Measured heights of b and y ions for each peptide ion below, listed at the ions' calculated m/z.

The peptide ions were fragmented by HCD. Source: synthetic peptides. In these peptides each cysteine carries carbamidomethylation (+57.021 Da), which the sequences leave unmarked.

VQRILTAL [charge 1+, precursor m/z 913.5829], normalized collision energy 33
(203.139 5) = y2
(228.134 64) = b2
(304.187 8) = y3
(384.235 100) = b3
(497.319 27) = b4
(610.404 27) = b5
(686.456 30) = y6
(711.451 14) = b6
(782.488 48) = b7
(814.515 8) = y7

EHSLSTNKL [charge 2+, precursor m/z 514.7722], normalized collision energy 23
(132.102 8) = y1
(260.197 16) = y2
(267.109 100) = b2
(354.141 16) = b3
(374.240 7) = y3
(449.225 52) = b8++
(450.251 35) = y8++
(467.225 11) = b4
(475.287 11) = y4
(554.257 9) = b5
(562.320 36) = y5
(655.305 5) = b6
(675.404 17) = y6
(762.436 84) = y7
(769.348 17) = b7
(897.442 4) = b8

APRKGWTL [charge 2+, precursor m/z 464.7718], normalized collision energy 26
(132.102 22) = y1
(169.097 3) = b2
(233.150 48) = y2
(325.198 5) = b3
(348.701 20) = b6++
(399.224 100) = b7++
(429.253 40) = y7++
(453.293 8) = b4
(510.315 10) = b5
(604.345 5) = y5
(696.394 55) = b6
(760.446 7) = y6
(797.442 13) = b7
(857.499 11) = y7

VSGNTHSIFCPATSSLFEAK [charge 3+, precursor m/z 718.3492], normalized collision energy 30
(147.113 9) = y1
(187.108 14) = b2
(218.150 23) = y2
(342.159 1) = b7++
(347.193 14) = y3
(358.172 1) = b4
(398.701 1) = b8++
(459.220 4) = b5
(472.235 7) = b9++
(494.261 23) = y4
(525.777 35) = y10++
(552.251 10) = b10++
(596.279 11) = b6
(600.777 4) = b11++
(605.792 9) = y11++
(607.345 13) = y5
(636.296 2) = b12++
(679.326 7) = y12++
(683.311 22) = b7
(694.377 23) = y6
(779.385 10) = y14++
(781.409 51) = y7
(796.395 34) = b8
(882.457 93) = y8
(943.463 53) = b9
(953.494 32) = y9
(983.970 5) = y18++
(1027.486 11) = y19++
(1050.547 100) = y10
(1103.494 36) = b10
(1210.577 7) = y11
(1357.646 2) = y12

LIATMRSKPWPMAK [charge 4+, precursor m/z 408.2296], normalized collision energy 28
(147.113 24) = y1
(218.150 7) = y2
(223.625 2) = y4++
(227.175 19) = b2
(365.191 14) = y6++
(429.239 2) = y7++
(444.902 3) = y11+++
(446.243 27) = y4
(468.581 100) = y12+++
(495.269 3) = b13+++
(506.276 35) = y13+++
(616.326 9) = y10++
(632.323 3) = y5
(666.849 28) = y11++
(702.368 31) = y12++
(729.375 11) = y6

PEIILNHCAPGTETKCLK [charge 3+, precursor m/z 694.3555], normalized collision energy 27
(147.113 9) = y1
(227.103 100) = b2
(260.197 6) = y2
(325.189 2) = y5++
(340.187 50) = b3
(409.232 8) = b7++
(420.228 11) = y3
(440.234 2) = y7++
(453.271 16) = b4
(468.745 2) = y8++
(489.247 41) = b8++
(517.271 63) = y9++
(524.766 42) = b9++
(548.323 5) = y4
(552.790 6) = y10++
(566.355 7) = b5
(601.803 2) = b11++
(632.805 6) = y11++
(649.370 10) = y5
(680.398 7) = b6
(701.334 25) = y12++
(716.848 3) = b13++
(758.356 35) = y13++
(778.413 9) = y6
(814.898 48) = y14++
(817.457 7) = b7
(871.440 68) = y15++
(879.460 9) = y7
(911.435 3) = b16++
(927.982 95) = y16++
(936.482 13) = y8
(967.977 4) = b17++
(977.487 7) = b8
(992.503 40) = y17++
(1033.535 99) = y9
(1048.524 25) = b9
(1104.572 23) = y10
(1264.602 10) = y11
(1515.704 3) = y13

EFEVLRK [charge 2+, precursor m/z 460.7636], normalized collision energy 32
(147.113 8) = y1
(258.187 6) = y4++
(277.118 15) = b2
(303.214 23) = y2
(322.708 5) = y5++
(396.242 17) = y6++
(406.161 4) = b3
(416.298 63) = y3
(505.229 1) = b4
(515.366 71) = y4
(644.409 100) = y5
(774.414 8) = b6
(791.477 8) = y6